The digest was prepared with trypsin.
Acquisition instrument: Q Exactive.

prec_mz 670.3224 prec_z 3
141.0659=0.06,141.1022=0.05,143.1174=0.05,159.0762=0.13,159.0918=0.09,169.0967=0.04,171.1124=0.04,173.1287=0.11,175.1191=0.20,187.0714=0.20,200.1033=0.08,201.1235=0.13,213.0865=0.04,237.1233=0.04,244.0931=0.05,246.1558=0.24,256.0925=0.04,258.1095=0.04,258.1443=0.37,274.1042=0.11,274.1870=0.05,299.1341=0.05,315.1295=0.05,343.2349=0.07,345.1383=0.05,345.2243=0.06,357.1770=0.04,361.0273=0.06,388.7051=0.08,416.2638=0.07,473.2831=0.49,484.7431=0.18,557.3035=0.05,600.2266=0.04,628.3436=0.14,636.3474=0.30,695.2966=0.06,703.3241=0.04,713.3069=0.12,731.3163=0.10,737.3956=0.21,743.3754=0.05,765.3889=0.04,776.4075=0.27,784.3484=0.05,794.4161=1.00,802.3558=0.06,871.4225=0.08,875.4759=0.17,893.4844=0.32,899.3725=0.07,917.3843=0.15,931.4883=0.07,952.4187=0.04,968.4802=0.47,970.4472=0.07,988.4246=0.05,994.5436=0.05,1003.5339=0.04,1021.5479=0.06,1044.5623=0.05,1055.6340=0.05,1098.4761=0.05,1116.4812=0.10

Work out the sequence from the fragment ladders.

The uncharged mass of the precursor at m/z 670.3224 (3+) is 2007.945 Da.

y series, reading in from the C-terminus, initial value water plus a proton (19.018):
y1 175.1191: +156.1013 = R
y2 246.1558: +71.0367 = A
y3 345.2243: +99.0685 = V
y4 416.2638: +71.0395 = A
y5 473.2831: +57.0193 = G
y6 636.3474: +163.0643 = Y
y7 737.3956: +101.0482 = T
y8 794.4161: +57.0205 = G
y9 893.4844: +99.0683 = V
y10 1021.5479: +128.0635 = Q
Spacing between the final y ion and MH+: 987.40 = residues left unassigned

b-ion series, N-terminus onward, starting at 1.007 (a proton):
b? 187.0714: +186.0641 = perhaps W, or A + D, or E + G (order unknown)
b? 244.0931: +57.0217 = G
b? 345.1383: +101.0452 = T
b? 731.3163: +386.1780 = residues left unassigned
b? 802.3558: +71.0395 = A
b? 917.3843: +115.0285 = D
b? 988.4246: +71.0403 = A
b? 1116.4812: +128.0566 = Q

Together the steps give (186.0641 Da)GT(386.1780 Da)ADAQVGTYGAVAR, with each open stretch written as its mass.

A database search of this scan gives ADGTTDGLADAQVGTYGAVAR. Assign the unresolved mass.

186.0641 Da is AD, whose residues add up to 186.064.
386.1780 Da is TDGL, whose residues add up to 386.180.
Peptide mass: 2007.950 Da (calculated).

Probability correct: 0.99
Ions assigned:
int. GL-CO 143.1174
a2 159.0762
int. GL 171.1124
y1 175.1191
b2 187.0714
int. AQ 200.1033
b3 244.0931
y2 246.1558
int. DGT-H2O 256.0925
int. ADA 258.1095
int. VGT 258.1443
int. DGT 274.1042
int. DAQ 315.1295
b4 345.1383
y3 345.2243
int. DGLA 357.1770
y8-H2O²⁺ 388.7051
y4 416.2638
y5 473.2831
b7-H2O 600.2266
y6 636.3474
a8 703.3241
b8-H2O 713.3069
b8 731.3163
y7 737.3956
y8-H2O 776.4075
b9-H2O 784.3484
y8 794.4161
b9 802.3558
y9-H2O 875.4759
y9 893.4844
b10-H2O 899.3725
b10 917.3843
b11 988.4246
y10-H2O 1003.5339
y10 1021.5479
b12-H2O 1098.4761
b12 1116.4812